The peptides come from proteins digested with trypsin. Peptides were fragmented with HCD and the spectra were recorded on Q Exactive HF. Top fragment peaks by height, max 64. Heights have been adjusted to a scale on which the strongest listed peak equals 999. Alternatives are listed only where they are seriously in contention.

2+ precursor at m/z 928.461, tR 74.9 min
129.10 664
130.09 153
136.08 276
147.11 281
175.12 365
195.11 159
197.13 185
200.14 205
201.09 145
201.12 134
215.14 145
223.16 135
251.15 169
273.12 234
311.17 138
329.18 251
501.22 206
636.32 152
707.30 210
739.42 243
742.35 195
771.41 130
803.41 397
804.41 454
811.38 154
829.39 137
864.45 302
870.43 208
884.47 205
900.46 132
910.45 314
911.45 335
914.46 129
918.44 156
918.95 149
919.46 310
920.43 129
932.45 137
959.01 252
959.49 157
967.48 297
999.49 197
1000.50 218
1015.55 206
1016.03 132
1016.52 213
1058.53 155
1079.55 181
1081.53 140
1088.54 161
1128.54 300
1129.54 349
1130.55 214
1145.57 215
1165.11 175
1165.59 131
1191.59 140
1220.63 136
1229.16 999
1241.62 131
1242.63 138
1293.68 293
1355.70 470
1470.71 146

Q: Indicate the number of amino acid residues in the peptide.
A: 17 residues long.

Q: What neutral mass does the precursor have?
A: Evaluating 2 × (m/z − 1.00728) gives 1854.907 Da.

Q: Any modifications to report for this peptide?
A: Yes, propionamide on C9.

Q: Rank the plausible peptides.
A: TGNLDPLSC(pam)ISTADLHK
Estimated confidence: highly likely, 90%

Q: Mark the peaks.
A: y1-H2O (129.10), y1-NH3 (130.09), y1 (147.11), b3 (273.12), b5 (501.22), y7 (771.41), y8 (884.47), p-H2O++ (919.46), y9 (1058.53), y10-NH3 (1128.54), y10-NH3 13C (1129.54), y10 (1145.57), y11-NH3 (1241.62), y11-NH3 13C (1242.63), y12 (1355.70), y13 (1470.71)

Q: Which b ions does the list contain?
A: b3 and b5.

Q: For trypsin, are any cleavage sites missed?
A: It has none.

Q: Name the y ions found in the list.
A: y1, y7, y8, y9, y10, y12 and y13.

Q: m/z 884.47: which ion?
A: At m/z 884.47 the ion is y8, which denotes the last 8 residues (ISTADLHK), charge 1+.